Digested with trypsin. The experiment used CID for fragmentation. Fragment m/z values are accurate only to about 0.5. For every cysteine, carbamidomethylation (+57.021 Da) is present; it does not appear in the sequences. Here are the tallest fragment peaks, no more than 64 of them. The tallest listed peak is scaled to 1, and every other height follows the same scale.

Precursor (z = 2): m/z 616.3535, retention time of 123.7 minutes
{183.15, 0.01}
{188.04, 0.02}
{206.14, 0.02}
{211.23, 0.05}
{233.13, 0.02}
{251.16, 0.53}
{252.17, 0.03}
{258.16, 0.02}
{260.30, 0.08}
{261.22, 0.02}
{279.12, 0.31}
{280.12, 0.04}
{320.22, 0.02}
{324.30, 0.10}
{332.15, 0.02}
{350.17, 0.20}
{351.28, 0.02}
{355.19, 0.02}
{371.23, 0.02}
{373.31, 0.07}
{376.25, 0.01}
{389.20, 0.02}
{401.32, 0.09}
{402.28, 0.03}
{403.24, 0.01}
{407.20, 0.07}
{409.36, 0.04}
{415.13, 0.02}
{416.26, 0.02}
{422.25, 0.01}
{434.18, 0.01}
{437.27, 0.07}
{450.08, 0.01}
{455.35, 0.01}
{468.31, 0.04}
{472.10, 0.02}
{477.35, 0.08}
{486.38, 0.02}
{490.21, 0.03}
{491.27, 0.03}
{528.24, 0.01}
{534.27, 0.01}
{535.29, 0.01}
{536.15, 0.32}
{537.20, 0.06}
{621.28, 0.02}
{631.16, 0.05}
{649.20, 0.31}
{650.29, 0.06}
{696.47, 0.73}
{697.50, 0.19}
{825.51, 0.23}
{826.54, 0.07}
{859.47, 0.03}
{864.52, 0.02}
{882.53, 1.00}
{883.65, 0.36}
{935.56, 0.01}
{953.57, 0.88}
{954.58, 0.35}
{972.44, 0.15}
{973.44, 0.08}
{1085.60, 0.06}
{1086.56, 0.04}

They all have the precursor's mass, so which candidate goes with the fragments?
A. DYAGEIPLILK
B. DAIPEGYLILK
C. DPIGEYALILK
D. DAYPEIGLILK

Choice A, DYAGEIPLILK. Looking at matched b and y ions, we get 16 for A, 7 for B, 7 for C and 8 for D.

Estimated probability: 0.99
What each peak is: 251.16 -> a2+; 260.30 -> y2+; 279.12 -> b2+; 332.15 -> b3-H2O+; 350.17 -> b3+; 351.28 -> b3+ iso1; 373.31 -> y3+; 407.20 -> b4+; 477.35 -> y9++; 486.38 -> y4+; 536.15 -> b5+; 537.20 -> b5+ iso1; 631.16 -> b6-H2O+; 649.20 -> b6+; 650.29 -> b6+ iso1; 696.47 -> y6+; 697.50 -> y6+ iso1; 825.51 -> y7+; 826.54 -> y7+ iso1; 859.47 -> b8+; 864.52 -> y8-H2O+; 882.53 -> y8+; 883.65 -> y8+ iso1; 953.57 -> y9+; 954.58 -> y9+ iso1; 972.44 -> b9+; 973.44 -> b9+ iso1; 1085.60 -> b10+; 1086.56 -> b10+ iso1